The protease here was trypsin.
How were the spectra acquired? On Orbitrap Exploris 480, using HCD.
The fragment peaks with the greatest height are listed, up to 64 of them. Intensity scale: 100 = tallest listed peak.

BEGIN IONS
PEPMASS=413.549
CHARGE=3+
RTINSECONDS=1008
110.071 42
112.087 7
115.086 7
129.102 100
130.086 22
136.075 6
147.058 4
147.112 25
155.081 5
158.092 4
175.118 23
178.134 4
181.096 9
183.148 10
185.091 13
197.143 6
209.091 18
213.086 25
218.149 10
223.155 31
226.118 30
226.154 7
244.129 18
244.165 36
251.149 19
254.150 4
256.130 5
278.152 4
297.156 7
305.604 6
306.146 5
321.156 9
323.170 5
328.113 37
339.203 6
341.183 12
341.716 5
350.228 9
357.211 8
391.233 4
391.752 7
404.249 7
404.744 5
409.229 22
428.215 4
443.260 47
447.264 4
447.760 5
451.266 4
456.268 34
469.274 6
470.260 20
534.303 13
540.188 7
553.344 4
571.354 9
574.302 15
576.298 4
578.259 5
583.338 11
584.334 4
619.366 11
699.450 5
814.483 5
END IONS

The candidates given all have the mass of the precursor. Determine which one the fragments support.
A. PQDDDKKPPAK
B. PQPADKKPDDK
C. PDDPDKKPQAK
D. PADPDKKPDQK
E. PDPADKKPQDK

C fits best.

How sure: confident
What each peak is: y1-H2O (129.102) | y4 (443.260) | b3 (328.113) | y8²⁺ (456.268) | y1 (147.112) | b2 (213.086) | y1-NH3 (130.086) | a2 (185.091) | PDK internal (341.183) | y2 (218.149) | y5 (571.354) | y6²⁺ (350.228) | b5 (540.188) | PQA internal (297.156) | PDKK internal (469.274) | y7 (814.483) | y6-NH3²⁺ (341.716) | y6 (699.450) | y8-H2O²⁺ (447.264)